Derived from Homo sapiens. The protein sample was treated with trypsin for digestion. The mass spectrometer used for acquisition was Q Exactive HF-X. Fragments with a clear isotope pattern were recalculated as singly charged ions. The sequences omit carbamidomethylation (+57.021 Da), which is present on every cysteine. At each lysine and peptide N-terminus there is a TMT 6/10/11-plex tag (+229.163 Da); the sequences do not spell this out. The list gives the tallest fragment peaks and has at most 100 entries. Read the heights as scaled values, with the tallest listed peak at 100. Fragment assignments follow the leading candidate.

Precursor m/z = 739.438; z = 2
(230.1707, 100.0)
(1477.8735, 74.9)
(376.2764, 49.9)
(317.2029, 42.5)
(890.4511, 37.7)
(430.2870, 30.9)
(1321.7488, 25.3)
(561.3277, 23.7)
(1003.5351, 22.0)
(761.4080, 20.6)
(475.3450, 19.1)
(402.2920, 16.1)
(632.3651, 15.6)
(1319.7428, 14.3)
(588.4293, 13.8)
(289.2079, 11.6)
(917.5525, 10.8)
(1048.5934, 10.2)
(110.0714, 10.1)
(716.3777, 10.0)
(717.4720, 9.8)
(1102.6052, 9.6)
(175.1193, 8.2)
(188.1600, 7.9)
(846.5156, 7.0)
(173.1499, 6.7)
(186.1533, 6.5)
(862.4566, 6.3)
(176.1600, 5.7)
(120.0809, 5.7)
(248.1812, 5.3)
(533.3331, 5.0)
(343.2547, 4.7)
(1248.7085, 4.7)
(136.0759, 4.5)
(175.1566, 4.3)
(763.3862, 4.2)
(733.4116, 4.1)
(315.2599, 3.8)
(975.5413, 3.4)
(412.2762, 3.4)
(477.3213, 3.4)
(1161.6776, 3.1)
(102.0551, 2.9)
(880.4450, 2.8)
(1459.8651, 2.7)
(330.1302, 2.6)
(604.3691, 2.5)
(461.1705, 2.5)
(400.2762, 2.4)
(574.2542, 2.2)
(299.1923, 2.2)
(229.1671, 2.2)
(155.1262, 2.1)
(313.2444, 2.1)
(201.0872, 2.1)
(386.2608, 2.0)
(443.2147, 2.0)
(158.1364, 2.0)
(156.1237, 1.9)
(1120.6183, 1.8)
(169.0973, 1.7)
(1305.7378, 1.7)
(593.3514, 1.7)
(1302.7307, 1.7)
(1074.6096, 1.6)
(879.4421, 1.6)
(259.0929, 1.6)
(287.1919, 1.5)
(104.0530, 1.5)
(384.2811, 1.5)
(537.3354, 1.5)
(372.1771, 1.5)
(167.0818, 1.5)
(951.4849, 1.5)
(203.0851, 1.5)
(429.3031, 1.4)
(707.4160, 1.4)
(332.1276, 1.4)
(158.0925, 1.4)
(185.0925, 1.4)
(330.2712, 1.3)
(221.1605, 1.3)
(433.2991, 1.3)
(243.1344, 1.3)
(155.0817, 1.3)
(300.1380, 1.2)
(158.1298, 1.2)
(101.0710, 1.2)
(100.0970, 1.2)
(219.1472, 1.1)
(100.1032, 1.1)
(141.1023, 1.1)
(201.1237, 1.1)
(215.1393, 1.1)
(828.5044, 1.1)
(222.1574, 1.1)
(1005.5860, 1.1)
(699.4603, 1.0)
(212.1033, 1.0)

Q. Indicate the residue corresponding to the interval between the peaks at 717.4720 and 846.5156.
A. The spacing of 129.0436 matches glutamate (E), whose residue mass is 129.0426.

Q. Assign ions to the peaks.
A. 102.0551 is Imm-E | 104.0530 is Imm-M | 201.0872 is internal-AE | 203.0851 is internal-MA | 215.1393 is internal-EL-CO | 230.1707 is whole tag | 243.1344 is internal-EL | 259.0929 is internal-EE | 289.2079 is a1 | 317.2029 is b1 | 330.1302 is internal-AEE | 332.1276 is internal-MAE | 372.1771 is internal-EEL | 376.2764 is y1 | 402.2920 is a2 | 412.2762 is b2-H2O | 430.2870 is b2 | 443.2147 is internal-AEEL | 461.1705 is internal-MAEE | 475.3450 is y2 | 533.3331 is a3 | 561.3277 is b3 | 588.4293 is y3 | 604.3691 is a4 | 632.3651 is b4 | 699.4603 is y4-H2O | 717.4720 is y4 | 733.4116 is a5 | 761.4080 is b5 | 828.5044 is y5-H2O | 846.5156 is y5 | 862.4566 is a6 | 890.4511 is b6 | 917.5525 is y6 | 975.5413 is a7 | 1003.5351 is b7 | 1048.5934 is y7 | 1074.6096 is a8 | 1102.6052 is b8 | 1161.6776 is y8 | 1477.8735 is prec

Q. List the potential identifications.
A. SIMAEELVK [99%]